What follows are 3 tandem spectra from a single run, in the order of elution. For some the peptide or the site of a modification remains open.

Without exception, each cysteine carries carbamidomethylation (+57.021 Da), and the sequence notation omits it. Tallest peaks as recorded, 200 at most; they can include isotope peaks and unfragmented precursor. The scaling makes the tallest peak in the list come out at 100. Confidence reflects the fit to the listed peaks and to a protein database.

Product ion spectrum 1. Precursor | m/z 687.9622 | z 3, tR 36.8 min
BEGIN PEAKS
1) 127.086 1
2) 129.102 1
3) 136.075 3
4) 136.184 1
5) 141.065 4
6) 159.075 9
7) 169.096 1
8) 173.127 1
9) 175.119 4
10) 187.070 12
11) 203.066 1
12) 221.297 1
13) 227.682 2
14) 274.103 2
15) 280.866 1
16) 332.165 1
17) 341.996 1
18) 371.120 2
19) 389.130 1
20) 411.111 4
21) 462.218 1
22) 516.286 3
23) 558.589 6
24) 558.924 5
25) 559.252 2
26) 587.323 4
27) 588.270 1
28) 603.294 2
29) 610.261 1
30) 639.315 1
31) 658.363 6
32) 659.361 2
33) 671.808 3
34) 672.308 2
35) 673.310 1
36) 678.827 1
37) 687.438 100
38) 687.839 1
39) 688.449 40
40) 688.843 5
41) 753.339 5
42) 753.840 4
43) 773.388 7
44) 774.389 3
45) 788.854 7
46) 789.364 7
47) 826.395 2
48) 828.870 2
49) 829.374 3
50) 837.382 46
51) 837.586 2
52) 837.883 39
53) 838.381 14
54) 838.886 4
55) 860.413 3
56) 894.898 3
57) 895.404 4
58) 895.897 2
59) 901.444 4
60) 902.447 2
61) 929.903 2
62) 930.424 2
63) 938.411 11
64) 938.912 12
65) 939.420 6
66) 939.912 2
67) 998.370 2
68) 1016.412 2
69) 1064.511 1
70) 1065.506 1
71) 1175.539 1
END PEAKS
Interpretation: none found
Precursor neutral mass: 2060.865 Da

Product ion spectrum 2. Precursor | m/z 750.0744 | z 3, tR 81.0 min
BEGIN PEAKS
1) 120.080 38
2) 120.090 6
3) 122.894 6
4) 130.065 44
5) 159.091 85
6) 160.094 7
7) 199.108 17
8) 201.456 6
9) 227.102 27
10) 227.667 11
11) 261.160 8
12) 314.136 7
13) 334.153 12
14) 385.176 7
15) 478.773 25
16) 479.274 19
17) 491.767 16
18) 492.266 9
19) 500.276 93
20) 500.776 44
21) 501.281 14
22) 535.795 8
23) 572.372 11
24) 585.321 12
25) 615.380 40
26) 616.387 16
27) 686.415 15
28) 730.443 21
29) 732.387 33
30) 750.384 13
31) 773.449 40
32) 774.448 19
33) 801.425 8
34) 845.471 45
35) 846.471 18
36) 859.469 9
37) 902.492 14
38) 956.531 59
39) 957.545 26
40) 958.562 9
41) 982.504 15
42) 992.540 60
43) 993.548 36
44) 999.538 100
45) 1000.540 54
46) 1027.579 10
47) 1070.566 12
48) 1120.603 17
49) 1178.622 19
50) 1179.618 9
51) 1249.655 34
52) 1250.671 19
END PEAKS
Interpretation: KEDLVFIFWAPESAPLK(+43.01)SK
Confidence in the match: 0.85
Alternatives: KEDLVFIFWAPESAPLKSK(+43.01) (confidence 0.05)
These differ only in where the modification sits.
Mass error: +3.3 ppm; Explained intensity: 75%; Bonds covered: 10 of 18; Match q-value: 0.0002; Precursor neutral mass: 2247.201 Da
What each peak is under the best match:
- F immonium, 120.080
- W immonium, 159.091
- W immonium iso1, 160.094
- internal PE-CO, 199.108
- internal PE, 227.102
- internal FI, 261.160
- internal PES, 314.136
- internal FW, 334.153
- y9-NH3(2+), 491.767
- y9-NH3(2+) iso1, 492.266
- y9(2+), 500.276
- y9(2+) iso1, 500.776
- y9(2+) iso2, 501.281
- y10(2+), 535.795
- b5, 585.321
- y5, 615.380
- y5 iso1, 616.387
- y6, 686.415
- b6, 732.387
- y7, 773.449
- y7 iso1, 774.448
- b7, 845.471
- b7 iso1, 846.471
- y8, 902.492
- y9-NH3, 982.504
- b8, 992.540
- b8 iso1, 993.548
- y9, 999.538
- y9 iso1, 1000.540
- y10, 1070.566
- b9, 1178.622
- b9 iso1, 1179.618
- b10, 1249.655

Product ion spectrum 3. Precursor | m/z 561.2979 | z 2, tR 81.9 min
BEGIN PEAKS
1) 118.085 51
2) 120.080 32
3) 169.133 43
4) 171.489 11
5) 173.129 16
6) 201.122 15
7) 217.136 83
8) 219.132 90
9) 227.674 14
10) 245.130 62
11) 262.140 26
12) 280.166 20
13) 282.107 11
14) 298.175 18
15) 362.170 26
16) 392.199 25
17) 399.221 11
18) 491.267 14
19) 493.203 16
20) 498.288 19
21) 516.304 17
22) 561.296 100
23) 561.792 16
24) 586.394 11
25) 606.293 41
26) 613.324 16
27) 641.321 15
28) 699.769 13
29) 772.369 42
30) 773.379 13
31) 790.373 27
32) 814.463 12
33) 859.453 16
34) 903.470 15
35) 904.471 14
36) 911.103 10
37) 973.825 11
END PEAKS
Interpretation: IMFVDPSLTV
Confidence in the match: 0.99
Mass error: -2.3 ppm; Explained intensity: 77%; Bonds covered: 7 of 9; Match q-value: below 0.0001; Precursor neutral mass: 1120.581 Da
What each peak is:
- y1, 118.085
- F immonium, 120.080
- y2-H2O, 201.122
- a2, 217.136
- y2, 219.132
- b2, 245.130
- internal PSL-H2O, 280.166
- internal PSL, 298.175
- internal FVD, 362.170
- b3, 392.199
- internal PSLT, 399.221
- b4, 491.267
- y5-H2O, 498.288
- y5, 516.304
- prec(2+), 561.296
- b5, 606.293
- y6-H2O, 613.324
- b7-H2O, 772.369
- b7-H2O iso1, 773.379
- b7, 790.373
- y8-H2O, 859.453
- b8, 903.470
- b8 iso1, 904.471

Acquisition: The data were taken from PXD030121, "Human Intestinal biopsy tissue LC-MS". The biological source of the sample is Homo sapiens. Proteomic analysis of colon biopsy tissue from ulcerative colitis patients, comparing responders and non-responders to infliximab, and severe versus mild disease without infliximab history. The aim is to identify candidate drug targets and predictors of non-response to infliximab. Experimental condition: material: colon biopsy tissue; clinical group: severe ulcerative colitis; treatment: none (no infliximab history). For digestion, trypsin was used. How were the spectra acquired? On Orbitrap Exploris 480, using HCD.